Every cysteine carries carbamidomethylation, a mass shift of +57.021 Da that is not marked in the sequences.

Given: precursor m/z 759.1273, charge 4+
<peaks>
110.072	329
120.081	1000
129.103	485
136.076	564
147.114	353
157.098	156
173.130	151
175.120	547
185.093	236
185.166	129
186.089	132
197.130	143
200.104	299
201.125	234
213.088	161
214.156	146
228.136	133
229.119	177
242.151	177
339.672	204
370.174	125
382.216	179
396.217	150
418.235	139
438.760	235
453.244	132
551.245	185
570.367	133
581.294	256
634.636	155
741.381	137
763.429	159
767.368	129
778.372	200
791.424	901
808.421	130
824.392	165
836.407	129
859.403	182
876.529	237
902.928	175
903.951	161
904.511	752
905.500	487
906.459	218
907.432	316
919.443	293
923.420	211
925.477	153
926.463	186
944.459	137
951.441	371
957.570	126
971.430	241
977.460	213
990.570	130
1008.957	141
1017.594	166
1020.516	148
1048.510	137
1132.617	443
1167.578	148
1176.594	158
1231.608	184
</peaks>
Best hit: FNRYPLIIDPSGQATEFIM[+15.9949]NEYKDR
Match probability: 0.99
Also possible: none
PTMs: oxidation on M19 | Matched intensity: 59% | Cleavages seen: 12 of 24 | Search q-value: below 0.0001 | Protein's organism: Homo sapiens | Residues whose order the peaks leave open: F1-Y4, G12-I18, N20-Y22, K23-D24
Fragment matches: 175.12: y(1); 418.24: y(3); 824.39: y(6); 971.43: y(7); 859.40: y(14)(2+); 902.93: y(15)(2+); 951.44: y(16)(2+); 634.64: y(16)(3+); 1008.96: y(17)(2+); 581.29: b(4); 339.67: b(5)(2+); 791.42: b(6); 396.22: b(6)(2+); 904.51: b(7); 1017.59: b(8); 1132.62: b(9); 907.43: y(7)-64; 1020.52: y(8)-64; 1167.58: y(9)-64; 919.44: y(16)-64(2+); 763.43: a(6); 157.10: internal PS-28; 185.09: internal PS; 186.09: internal GQ; 200.10: internal QA; 201.13: internal ID-28; 213.09: internal DP; 229.12: internal ID; 370.17: internal PSGQ; 120.08: F immonium; 136.08: Y immonium

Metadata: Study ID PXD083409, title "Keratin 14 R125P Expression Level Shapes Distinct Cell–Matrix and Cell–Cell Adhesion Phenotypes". The origin of the sample is Homo sapiens. Peptides were generated by digestion with trypsin. Instrument | Q Exactive HF.